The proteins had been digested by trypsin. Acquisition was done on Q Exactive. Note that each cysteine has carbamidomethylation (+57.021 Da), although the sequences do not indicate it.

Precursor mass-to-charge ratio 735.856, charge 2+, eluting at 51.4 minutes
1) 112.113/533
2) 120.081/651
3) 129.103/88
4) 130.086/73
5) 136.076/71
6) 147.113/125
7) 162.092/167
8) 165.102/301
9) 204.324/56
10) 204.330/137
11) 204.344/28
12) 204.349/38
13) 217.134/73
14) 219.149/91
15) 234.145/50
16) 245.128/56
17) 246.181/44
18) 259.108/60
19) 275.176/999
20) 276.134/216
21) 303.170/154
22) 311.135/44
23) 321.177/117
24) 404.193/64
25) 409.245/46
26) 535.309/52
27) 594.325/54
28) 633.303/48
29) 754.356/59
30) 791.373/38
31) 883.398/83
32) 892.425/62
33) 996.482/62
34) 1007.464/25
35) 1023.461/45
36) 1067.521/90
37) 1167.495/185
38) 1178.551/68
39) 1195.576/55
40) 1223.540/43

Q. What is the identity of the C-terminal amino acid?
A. Lysine, i.e. K.

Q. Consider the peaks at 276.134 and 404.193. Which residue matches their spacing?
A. A difference of 128.059 is observed; it matches glutamine (Q), residue mass 128.059.

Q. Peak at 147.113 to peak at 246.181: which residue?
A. Taking the difference yields 99.068, in agreement with valine (V), residue mass 99.068.

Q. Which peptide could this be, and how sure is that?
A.
1. FQQALECGGAYVK [99%]

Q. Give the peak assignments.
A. imm. F = 120.081; y1-H2O+ = 129.103; y1-NH3+ = 130.086; imm. Y = 136.076; y1+ = 147.113; y2+ = 246.181; b2-NH3+ = 259.108; b2+ = 276.134; b3+ = 404.193; y3+ = 409.245; y6+ = 594.325; y7+ = 754.356; y8+ = 883.398; y9+ = 996.482; y10+ = 1067.521; y11-NH3+ = 1178.551; y11+ = 1195.576

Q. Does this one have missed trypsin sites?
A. Zero missed sites.

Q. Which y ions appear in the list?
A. y1, y2, y3, y6, y7, y8, y9, y10 and y11.

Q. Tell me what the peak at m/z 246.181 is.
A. m/z 246.181: y2+, the last 2 residues (VK), charge 1+.